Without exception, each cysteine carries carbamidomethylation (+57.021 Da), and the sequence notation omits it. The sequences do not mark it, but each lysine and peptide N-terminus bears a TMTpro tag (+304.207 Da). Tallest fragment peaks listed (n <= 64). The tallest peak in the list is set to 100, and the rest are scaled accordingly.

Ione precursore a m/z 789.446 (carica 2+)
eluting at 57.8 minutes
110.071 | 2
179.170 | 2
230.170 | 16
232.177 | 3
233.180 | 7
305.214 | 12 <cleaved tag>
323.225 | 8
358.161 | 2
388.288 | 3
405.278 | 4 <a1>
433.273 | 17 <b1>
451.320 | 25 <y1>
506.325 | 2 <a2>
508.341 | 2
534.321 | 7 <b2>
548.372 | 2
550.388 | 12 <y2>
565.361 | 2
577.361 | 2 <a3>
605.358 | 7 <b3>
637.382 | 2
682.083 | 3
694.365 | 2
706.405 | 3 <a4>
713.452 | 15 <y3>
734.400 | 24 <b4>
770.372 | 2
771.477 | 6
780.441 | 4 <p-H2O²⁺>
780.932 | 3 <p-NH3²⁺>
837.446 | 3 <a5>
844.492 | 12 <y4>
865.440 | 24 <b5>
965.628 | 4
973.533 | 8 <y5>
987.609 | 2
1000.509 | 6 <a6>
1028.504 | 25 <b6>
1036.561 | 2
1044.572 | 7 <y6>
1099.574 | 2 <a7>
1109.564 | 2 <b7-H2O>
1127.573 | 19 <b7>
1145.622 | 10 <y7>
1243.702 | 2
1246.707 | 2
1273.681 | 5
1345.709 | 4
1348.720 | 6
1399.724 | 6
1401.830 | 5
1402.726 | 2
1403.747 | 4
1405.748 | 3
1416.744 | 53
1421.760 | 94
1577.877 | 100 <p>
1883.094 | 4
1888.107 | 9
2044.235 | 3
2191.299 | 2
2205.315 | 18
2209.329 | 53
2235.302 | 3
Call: QTAEMYVK
Probability correct: 99%
Competing matches: n/a
Modified residues: only the fixed ones; Formula: C58[13C]14H118N12[15N]4O20S; Intensity explained: 50%; Bond coverage: 7 of 7; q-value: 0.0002; Order taken from the database: none

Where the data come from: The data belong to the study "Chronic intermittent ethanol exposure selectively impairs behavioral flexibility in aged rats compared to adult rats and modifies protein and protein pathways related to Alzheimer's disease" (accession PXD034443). The analysed material came from Rattus norvegicus. Experimental condition: material: hippocampus; time: young adult (8 weeks old at start); tmt mix: ethanol gavage and water gavage rats; fraction: 2. The proteins were cleaved with trypsin. Instrument of acquisition: Q Exactive HF.